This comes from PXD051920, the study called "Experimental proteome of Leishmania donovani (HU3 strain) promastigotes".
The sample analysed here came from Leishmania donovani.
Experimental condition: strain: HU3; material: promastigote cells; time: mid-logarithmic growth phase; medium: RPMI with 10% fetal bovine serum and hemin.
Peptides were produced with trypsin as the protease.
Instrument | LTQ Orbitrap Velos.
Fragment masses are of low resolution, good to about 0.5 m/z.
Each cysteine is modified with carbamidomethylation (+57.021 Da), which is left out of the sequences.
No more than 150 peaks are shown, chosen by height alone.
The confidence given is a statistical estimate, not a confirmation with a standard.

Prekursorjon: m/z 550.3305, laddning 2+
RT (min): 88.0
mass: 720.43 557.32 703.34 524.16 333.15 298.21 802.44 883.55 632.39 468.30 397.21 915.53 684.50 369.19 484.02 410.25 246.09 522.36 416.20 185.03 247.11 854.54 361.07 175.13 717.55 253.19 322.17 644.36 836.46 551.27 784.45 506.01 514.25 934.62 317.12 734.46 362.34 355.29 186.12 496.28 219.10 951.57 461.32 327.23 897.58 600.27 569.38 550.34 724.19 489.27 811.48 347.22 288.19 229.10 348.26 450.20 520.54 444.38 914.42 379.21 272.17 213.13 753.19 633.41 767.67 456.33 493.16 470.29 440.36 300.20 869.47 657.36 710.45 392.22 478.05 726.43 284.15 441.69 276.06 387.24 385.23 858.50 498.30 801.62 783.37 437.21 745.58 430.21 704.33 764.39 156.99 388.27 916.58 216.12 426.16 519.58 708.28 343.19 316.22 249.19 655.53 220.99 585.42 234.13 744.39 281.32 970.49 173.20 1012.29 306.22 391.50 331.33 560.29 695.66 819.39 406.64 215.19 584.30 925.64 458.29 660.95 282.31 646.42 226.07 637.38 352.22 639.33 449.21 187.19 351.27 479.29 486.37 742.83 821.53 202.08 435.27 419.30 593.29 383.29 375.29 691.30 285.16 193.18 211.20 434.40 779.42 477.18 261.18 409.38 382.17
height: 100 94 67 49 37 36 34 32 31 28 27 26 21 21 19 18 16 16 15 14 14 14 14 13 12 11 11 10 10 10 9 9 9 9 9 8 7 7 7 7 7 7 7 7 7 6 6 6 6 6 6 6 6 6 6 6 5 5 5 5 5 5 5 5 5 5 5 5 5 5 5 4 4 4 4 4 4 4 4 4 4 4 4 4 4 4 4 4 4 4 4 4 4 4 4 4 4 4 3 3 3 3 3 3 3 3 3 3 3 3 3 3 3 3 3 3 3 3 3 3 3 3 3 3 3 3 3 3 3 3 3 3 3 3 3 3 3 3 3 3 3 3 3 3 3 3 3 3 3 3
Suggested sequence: AILVATDVAAR
Est. probability: 0.99
Close rivals: none found
Molecular formula: C48H86N14O15
Precursor error: +6.1 ppm
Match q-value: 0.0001
Neutral mass: 1098.646 Da
Order taken from the database: A1-I2
Peak labels: 175.13 y1, 185.03 b2, 246.09 y2, 298.21 b3, 300.20 y3-NH3, 317.12 y3, 369.19 a4, 397.21 b4, 416.20 y4, 468.30 b5, 514.25 y5-NH3, 569.38 b6, 632.39 y6, 633.41 y6 13C, 684.50 b7, 703.34 y7, 704.33 y7 13C, 783.37 b8, 784.45 y8-H2O, 802.44 y8, 836.46 b9-H2O, 854.54 b9, 915.53 y9, 916.58 y9 13C